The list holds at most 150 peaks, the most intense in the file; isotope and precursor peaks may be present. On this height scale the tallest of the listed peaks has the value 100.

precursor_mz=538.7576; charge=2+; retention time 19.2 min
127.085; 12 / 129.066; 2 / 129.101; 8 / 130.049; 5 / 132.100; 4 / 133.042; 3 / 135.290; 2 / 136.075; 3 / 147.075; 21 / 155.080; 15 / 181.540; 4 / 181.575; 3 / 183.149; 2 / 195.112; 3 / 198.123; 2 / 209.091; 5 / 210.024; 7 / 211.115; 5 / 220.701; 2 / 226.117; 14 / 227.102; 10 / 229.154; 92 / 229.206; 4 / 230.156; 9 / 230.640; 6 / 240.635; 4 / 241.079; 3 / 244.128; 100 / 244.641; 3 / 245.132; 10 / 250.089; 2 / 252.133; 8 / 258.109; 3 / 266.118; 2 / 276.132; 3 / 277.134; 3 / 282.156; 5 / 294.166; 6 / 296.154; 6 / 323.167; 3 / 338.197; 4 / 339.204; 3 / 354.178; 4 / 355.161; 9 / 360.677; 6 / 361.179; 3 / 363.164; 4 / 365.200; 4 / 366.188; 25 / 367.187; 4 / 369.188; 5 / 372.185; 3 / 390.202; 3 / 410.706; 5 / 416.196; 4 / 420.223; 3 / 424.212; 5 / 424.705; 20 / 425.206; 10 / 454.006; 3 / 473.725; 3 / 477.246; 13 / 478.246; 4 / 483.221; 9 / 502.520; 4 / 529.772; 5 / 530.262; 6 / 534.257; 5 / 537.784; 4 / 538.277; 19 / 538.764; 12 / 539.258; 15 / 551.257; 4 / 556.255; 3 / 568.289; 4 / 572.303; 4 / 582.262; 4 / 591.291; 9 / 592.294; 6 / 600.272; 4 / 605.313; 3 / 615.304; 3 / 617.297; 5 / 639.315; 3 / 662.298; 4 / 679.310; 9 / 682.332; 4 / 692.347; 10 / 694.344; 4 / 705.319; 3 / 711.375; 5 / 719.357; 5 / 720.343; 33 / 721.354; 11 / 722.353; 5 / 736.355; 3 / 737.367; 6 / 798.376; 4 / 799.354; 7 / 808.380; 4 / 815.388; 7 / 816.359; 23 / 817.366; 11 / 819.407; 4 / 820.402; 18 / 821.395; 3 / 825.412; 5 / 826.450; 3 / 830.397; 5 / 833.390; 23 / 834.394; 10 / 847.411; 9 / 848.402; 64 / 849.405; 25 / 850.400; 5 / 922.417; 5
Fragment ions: y1 at 147.075 | y2 at 244.128 | y3 at 372.185 | y6 at 600.272 | y9 at 922.417 | b2 at 155.080 | b3 at 252.133 | b5 at 477.246 | b6 at 534.257 | b7 at 591.291 | b8 at 705.319 | b9 at 833.390 | y1-H2O at 129.066 | y1-NH3 at 130.049 | y2-H2O at 226.117 | y2-NH3 at 227.102 | y3-H2O at 354.178 | y3-NH3 at 355.161 | b9-H2O at 815.388 | b9-NH3 at 816.359 | a2 at 127.085 | internal PPPQ at 420.223 | internal PPQGGN at 551.257 | internal PQGGNQ at 582.262 | y2 iso1 at 245.132 | b5 iso1 at 478.246 | b7 iso1 at 592.294 | b9-NH3 iso1 at 817.366 | b9 iso1 at 834.394
Match: GPPPQGGNQPQ, probability 99%
Mods: none
Elemental formula: C45H69N15O16
Calculated monoisotopic mass: 1075.5047 Da
Error: -3.7 ppm
Cleavages seen: 8 of 10
Precursor neutral mass: 1075.501 Da

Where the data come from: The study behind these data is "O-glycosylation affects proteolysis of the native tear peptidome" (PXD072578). Organism(s): Homo sapiens. The sample: material: tear fluid; extract: endogenous peptides (10 kDa filtrate). Keep in mind that nobody digested this sample with a protease before measuring it. Measured on Orbitrap Eclipse (HCD).